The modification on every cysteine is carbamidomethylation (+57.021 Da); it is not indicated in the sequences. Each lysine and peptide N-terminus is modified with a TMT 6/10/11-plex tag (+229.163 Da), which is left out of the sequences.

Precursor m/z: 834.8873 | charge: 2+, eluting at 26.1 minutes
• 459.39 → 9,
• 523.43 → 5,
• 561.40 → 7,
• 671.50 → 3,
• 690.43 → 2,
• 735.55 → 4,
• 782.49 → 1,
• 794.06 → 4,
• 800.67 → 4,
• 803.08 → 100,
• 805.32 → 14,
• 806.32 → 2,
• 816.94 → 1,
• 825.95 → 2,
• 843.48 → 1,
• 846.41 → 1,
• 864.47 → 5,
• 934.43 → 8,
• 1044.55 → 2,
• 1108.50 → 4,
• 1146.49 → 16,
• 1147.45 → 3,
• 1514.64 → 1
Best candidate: SEDEDEPDM[Oxidation]K
Estimated confidence: near certain
Modified residues: oxidation on M9
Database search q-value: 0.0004
Order not shown by the fragments: S1-D3, P7-D8, M9-K10
Interpreted peaks: [(523.43, "y(2)"), (561.40, "b(3)"), (690.43, "b(4)"), (735.55, "y(4)"), (805.32, "b(5)"), (806.32, "b(5) isotope"), (846.41, "y(5)-H2O"), (864.47, "y(5)"), (934.43, "b(6)"), (1108.50, "y(7)"), (1146.49, "b(8)"), (1147.45, "b(8) isotope")]

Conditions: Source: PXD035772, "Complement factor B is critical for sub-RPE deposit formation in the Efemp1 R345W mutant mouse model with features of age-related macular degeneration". Taxonomy: Mus musculus. The protein sample was treated with trypsin for digestion. The mass spectrometer used was Orbitrap Fusion Lumos, with CID as the fragmentation method. The fragment scans are low resolution (about ±0.5 m/z).